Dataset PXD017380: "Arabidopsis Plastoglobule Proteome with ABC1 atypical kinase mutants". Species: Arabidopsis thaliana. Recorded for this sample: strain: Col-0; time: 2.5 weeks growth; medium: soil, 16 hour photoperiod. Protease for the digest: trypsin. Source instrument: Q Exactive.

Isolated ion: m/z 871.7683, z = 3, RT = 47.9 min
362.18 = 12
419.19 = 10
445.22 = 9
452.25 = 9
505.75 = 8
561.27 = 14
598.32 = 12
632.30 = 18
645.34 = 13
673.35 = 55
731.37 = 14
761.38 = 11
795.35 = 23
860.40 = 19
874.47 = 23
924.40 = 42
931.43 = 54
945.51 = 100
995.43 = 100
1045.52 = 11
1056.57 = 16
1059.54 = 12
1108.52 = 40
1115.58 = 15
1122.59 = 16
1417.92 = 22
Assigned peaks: 632.30 (y4), 795.35 (y5), 924.40 (y6), 995.43 (y7), 1108.52 (y8), 598.32 (b6), 761.38 (b7), 874.47 (b8), 945.51 (b9), 860.40 (y6-CH4SO), 931.43 (y7-CH4SO), 452.25 (b5-H2O), 561.27 (PYTGAA internal)
Plausible peptides: {"SPATLQYLAPYTGAALAEYFM[+15.9949]YR": "strong, 90%"}
Modifications: oxidation on M21
Formula: C122H177N27O35S
Error: +8.0 ppm
Share of listed intensity explained: 69%
Backbone bonds with an ion: 9 of 22
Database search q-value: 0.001
Precursor neutral mass: 2612.283 Da
Termini: one end was not made by the enzyme